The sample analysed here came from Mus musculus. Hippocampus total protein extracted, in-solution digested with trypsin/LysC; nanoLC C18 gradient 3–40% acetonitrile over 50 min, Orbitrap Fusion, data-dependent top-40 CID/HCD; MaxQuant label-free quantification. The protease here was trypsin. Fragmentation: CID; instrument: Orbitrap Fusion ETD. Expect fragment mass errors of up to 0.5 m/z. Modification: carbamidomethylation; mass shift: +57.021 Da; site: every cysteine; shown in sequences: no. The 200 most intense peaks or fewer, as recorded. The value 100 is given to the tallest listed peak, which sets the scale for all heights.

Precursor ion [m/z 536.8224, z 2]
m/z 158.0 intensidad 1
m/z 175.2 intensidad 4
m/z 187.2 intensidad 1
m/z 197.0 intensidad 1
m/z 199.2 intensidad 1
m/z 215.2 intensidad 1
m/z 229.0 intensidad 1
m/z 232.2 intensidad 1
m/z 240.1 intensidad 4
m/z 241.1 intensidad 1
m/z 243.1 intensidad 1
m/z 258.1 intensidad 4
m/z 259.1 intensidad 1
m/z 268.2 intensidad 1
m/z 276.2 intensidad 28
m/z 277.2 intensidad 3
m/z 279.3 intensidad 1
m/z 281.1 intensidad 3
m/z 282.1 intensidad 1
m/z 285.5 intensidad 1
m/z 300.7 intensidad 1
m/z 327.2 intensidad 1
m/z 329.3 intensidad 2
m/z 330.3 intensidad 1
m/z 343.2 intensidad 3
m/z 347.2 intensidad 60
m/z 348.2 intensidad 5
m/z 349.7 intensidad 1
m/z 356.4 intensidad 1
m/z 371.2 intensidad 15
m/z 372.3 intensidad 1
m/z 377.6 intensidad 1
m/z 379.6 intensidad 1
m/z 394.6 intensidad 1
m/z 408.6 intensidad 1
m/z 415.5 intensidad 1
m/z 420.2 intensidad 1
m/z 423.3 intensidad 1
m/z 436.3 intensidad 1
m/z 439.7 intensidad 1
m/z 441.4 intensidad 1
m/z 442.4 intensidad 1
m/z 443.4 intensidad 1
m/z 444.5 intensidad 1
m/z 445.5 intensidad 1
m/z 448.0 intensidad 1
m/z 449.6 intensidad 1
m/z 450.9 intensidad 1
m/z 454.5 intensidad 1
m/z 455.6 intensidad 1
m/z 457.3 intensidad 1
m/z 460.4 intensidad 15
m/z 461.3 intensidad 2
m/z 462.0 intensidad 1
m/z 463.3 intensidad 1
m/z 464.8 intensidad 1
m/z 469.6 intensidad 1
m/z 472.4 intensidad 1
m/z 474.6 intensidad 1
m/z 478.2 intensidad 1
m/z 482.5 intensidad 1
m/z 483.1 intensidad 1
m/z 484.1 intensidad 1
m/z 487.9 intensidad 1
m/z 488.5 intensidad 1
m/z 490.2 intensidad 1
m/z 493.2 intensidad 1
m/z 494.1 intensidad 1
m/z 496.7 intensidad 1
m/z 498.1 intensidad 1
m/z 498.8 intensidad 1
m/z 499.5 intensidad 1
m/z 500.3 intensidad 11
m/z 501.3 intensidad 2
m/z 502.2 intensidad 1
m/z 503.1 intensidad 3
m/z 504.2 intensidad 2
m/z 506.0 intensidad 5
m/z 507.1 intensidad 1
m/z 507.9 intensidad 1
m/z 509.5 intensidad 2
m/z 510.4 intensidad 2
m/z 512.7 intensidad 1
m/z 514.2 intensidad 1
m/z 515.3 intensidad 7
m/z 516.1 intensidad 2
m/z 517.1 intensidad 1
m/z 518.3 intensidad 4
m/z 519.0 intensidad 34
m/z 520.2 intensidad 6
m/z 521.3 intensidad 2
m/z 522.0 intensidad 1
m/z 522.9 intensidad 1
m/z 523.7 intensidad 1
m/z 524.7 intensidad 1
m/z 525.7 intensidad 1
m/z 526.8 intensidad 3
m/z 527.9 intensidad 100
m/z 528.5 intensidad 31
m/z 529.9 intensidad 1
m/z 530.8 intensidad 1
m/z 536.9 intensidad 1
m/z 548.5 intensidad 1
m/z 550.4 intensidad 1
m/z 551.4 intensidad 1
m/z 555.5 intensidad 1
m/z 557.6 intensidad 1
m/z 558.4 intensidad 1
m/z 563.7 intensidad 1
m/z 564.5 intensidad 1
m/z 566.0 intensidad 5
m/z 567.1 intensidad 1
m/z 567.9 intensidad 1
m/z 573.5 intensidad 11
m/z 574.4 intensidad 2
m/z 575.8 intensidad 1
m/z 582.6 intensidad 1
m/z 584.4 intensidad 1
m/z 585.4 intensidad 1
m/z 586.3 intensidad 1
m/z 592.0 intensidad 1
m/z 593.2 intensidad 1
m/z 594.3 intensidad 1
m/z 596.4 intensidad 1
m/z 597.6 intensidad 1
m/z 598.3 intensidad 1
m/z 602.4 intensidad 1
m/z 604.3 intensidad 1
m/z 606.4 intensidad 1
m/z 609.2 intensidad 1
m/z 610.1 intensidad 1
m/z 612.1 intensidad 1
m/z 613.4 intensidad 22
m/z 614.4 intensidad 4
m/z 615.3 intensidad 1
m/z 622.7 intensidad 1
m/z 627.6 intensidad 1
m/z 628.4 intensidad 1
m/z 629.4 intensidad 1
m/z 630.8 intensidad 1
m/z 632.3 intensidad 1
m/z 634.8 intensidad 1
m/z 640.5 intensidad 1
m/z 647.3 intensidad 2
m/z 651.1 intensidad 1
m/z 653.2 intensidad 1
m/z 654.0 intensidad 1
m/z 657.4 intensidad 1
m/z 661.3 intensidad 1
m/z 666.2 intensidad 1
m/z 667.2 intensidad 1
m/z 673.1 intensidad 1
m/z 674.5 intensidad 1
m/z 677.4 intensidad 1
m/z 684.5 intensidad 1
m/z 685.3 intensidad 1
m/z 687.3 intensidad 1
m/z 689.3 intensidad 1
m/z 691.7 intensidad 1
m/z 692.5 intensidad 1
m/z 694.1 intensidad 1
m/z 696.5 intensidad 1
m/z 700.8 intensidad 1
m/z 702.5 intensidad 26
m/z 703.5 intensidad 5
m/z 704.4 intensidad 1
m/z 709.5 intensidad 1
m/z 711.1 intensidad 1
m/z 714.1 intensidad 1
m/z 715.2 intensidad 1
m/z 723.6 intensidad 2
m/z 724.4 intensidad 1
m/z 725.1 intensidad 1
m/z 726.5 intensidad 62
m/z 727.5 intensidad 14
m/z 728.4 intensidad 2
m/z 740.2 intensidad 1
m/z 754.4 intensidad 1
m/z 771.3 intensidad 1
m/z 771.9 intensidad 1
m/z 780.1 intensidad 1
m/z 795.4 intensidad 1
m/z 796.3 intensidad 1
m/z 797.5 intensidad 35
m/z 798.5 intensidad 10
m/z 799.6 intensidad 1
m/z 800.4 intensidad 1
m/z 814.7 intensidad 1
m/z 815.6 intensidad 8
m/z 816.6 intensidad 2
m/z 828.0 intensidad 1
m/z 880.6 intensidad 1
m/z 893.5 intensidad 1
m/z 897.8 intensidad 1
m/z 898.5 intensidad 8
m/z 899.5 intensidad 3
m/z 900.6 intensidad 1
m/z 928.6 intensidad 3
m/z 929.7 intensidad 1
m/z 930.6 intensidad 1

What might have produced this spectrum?
1. [Carbamyl]-TLIEILATR 90%

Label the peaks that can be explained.
y1 (175.2), y2 (276.2), y3 (347.2), y4 (460.4), y5 (573.5), y6 (702.5), y7 (815.6), y8 (928.6), b3 (371.2), b4 (500.3), b5 (613.4), b6 (726.5), b7 (797.5), b8 (898.5), y3-H2O (329.3), b2-H2O (240.1), a3 (343.2), prec-H2O^2 (527.9), b3 M+1 (372.3), y4 M+1 (461.3), b4 M+1 (501.3), y5 M+1 (574.4), b5 M+1 (614.4), y6 M+1 (703.5), b6 M+1 (727.5), y7 M+1 (816.6), b8 M+1 (899.5), y8 M+1 (929.7)

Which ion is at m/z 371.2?
The ion at m/z 371.2 is b3, corresponding to the first 3 residues (TLI), charge 1+.

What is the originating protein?
Annexin A6 (Anxa6, P14824), residues 457 to 465 (not unique: other genes encoding it, 1).

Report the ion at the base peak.
m/z 527.9, ion prec-H2O^2, the whole peptide after loss of water.